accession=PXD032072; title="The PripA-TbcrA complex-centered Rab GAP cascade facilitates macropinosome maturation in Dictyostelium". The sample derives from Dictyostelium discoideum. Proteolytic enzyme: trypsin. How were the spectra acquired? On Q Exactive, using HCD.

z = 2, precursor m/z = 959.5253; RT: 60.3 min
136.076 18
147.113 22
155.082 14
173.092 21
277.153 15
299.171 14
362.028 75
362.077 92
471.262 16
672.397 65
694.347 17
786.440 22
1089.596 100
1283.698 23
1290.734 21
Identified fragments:
147.113  y1 +K
672.397  y6
786.440  y7 +N
1089.596  y10 +FGV
173.092  b2 +TA
471.262  b5 +LNA
155.082  b2-H2O
299.171  int ALN
Sequence: TALNAASTVFGVNPSVLEK, probability 90%
Mods: none; Calculated mass: 1917.0207 Da; Precursor mass error: +8.0 ppm; Matched intensity: 51%; Species: Dictyostelium discoideum; Precursor neutral mass: 1917.036 Da